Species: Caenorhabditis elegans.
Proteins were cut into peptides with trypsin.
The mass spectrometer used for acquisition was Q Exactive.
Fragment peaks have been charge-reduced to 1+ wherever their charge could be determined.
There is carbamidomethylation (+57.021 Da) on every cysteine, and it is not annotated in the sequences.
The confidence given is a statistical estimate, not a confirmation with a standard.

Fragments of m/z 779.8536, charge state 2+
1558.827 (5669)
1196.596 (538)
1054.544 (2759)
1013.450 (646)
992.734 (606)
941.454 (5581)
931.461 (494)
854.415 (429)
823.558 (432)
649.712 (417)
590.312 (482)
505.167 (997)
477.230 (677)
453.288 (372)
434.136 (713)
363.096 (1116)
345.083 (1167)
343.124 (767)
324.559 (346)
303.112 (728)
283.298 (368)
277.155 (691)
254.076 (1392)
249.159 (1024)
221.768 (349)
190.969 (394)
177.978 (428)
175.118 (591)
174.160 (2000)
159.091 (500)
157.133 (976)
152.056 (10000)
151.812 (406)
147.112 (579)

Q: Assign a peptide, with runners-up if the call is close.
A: DSCAAISTYLNSEK (99%)

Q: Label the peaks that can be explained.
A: y1 +K (147.112), y4 +NSE (477.230), y5 +L (590.312), y7 +TY (854.415), y8 +S (941.454), y9 +I (1054.544), y11 +AA (1196.596), b3 +DSC (363.096), b4 +A (434.136), b5 +A (505.167), b3-18 (345.083), int CAA (303.112)

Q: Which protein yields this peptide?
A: HMG box domain-containing protein (penr-1, O16487), residues 141 to 154.

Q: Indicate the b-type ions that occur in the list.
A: b3, b4 and b5.

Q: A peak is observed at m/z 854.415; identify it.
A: Ion: y7. m/z: 854.415. Corresponds to the last 7 residues (TYLNSEK), charge 1+.